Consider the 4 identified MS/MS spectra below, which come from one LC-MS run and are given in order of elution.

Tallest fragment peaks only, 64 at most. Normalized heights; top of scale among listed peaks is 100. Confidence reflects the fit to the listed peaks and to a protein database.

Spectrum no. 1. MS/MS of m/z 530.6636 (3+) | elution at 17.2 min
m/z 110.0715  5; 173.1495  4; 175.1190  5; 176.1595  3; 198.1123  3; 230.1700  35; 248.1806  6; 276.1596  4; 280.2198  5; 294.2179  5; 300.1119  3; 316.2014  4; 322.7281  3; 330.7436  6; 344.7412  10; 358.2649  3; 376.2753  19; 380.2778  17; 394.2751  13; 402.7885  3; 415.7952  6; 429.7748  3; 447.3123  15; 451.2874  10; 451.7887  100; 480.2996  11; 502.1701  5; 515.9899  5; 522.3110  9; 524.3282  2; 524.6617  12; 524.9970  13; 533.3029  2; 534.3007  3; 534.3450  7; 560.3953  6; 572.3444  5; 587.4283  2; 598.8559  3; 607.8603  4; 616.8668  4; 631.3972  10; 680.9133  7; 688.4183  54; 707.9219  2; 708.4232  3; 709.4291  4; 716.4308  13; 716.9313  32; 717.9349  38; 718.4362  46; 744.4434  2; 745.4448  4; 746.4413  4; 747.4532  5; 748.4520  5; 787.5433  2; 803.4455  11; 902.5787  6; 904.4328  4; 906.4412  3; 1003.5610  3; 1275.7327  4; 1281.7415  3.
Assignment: [TMT6plex]-K[TMT6plex]TVDGPSAK[TMT6plex] 0.99
Formula: C62[13C]12H127N14[15N]3O20
Measured neutral mass: 1588.969 Da
Cleavage: one end was not made by the enzyme
Assigned peaks: y1+ 376.28, y2+ 447.31, y3+ 534.35, y4+ 631.40, y4++ 316.20, y5+ 688.42, y6+ 803.45, y8+ 1003.56, b1+ 587.43, b1++ 294.22, b2++ 344.74, b3+ 787.54, b3++ 394.28, b4+ 902.58, b4++ 451.79, b5++ 480.30, b7++ 572.34, b8++ 607.86, y1-H2O+ 358.26, b8-H2O++ 598.86, p-H2O+++ 524.66, tag ion 230.17, p-H2O+++ isotope 525.00

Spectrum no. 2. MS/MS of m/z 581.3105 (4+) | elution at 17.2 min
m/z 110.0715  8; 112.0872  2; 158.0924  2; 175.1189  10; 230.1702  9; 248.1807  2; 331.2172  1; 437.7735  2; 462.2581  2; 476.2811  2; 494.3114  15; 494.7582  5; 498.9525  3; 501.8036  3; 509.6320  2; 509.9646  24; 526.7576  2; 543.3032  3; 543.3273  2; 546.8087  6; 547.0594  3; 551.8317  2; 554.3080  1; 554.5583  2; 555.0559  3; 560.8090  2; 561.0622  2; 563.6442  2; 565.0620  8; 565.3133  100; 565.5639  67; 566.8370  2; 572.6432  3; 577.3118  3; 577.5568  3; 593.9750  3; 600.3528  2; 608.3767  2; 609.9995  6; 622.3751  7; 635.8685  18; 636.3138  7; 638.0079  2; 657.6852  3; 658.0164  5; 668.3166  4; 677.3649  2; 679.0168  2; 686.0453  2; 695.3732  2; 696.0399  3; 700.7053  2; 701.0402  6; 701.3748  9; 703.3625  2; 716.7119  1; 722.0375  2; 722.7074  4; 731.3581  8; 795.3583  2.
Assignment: [TMT6plex]-TMM[Oxidation]GETRPADSK[TMT6plex]PGTIR 0.90; alternatively [TMT6plex]-TM[Oxidation]MGETRPADSK[TMT6plex]PGTIR 0.05
Same sequence; the site is what is uncertain.
Formula: C91[13C]8H170N26[15N]2O31S2
Measured neutral mass: 2321.213 Da
Assigned peaks (top candidate): y1+ 175.12, y5+ 543.33, y7++ 494.31, y10++ 635.87, y11+++ 476.28, y12+++ 509.96, b1+ 331.22, b2+ 462.26, b5+ 795.36, b7++ 526.76, b10++ 668.32, b12+++ 593.98, b15+++ 679.02, b16+++ 716.71, y1-NH3+ 158.09, b5-CH4SO+ 731.36, p-CH4SO++++ 565.31, R-NH3 immonium 112.09, tag ion 230.17, p-CH4SO++++ isotope 565.56

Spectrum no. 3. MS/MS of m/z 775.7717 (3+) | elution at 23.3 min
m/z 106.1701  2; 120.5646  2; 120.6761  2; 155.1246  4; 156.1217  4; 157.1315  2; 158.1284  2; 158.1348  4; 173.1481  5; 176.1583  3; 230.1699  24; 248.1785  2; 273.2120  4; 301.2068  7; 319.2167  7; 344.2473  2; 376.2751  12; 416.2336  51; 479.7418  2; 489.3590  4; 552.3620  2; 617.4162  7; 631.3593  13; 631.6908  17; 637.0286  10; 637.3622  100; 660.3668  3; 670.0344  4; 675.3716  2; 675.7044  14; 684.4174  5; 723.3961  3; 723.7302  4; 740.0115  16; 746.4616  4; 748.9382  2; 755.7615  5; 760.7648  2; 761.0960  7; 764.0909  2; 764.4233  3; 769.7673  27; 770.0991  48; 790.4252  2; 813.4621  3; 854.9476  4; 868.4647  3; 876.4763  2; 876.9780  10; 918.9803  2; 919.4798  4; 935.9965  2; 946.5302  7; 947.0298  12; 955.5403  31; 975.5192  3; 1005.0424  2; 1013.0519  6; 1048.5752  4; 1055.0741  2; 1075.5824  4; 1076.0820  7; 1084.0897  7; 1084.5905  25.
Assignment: [TMT6plex]-AN[Deamidated]QREETYK[TMT6plex]EQIK[TMT6plex] 0.99
Formula: C93[13C]12H172N23[15N]3O32
Measured neutral mass: 2324.293 Da
Assigned peaks: y1+ 376.28, y2+ 489.36, y3+ 617.42, y4+ 746.46, y5++ 552.36, y7++ 684.42, y8++ 748.94, y9++ 813.46, y11++ 955.54, y11+++ 637.36, y12++ 1013.05, y12+++ 675.70, b1+ 301.21, b2+ 416.23, b6++ 479.74, b9++ 790.43, b10++ 854.95, b11++ 918.98, b12++ 975.52, y11-H2O++ 946.53, y11-NH3++ 947.03, a1+ 273.21, p-H2O+++ 769.77, p-NH3+++ 770.10, tag ion 230.17, b11++ isotope 919.48

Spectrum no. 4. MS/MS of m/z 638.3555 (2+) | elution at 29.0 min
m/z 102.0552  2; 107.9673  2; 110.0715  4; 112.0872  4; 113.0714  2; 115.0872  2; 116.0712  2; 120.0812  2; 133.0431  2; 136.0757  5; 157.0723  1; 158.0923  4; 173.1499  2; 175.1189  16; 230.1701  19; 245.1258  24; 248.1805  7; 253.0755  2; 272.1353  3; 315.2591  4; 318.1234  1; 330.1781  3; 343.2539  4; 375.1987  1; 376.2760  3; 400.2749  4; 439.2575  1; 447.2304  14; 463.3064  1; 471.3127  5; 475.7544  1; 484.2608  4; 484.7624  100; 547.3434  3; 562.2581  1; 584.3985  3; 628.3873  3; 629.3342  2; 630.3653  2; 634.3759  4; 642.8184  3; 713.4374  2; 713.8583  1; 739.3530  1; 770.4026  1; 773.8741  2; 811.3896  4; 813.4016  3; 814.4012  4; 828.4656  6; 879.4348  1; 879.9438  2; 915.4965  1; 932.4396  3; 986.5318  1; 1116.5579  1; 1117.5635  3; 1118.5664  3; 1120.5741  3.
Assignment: [TMT6plex]-LGAIEDSANR selected as M+1 0.90
Formula: C50[13C]4H92N15[15N]O19
Measured neutral mass: 1274.696 Da (M+1 peak)
Assigned peaks: y1+ 175.12, y4+ 447.23, y5+ 562.26, y9+ 932.44, b1+ 343.25, b2+ 400.27, b3+ 471.31, b4+ 584.40, b5+ 713.44, b6+ 828.47, b7+ 915.50, b8+ 986.53, y1-NH3+ 158.09, y2-NH3+ 272.14, a1+ 315.26, p-NH3++ 629.33, E immonium 102.06, R-NH3 immonium 112.09, tag ion 230.17

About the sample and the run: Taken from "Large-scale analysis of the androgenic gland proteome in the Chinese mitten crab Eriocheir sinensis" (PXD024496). The material is from Eriocheir sinensis. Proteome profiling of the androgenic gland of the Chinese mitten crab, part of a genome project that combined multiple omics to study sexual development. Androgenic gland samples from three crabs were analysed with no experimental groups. Androgenic glands ground in liquid nitrogen, sonicated in lysis buffer, proteins digested; peptides likely fractionated and analysed by LC-MS/MS on a Q Exactive HF. Sample details: material: androgenic gland. Enzyme used for proteolysis: trypsin. MS instrument: Q Exactive HF | fragmentation: HCD.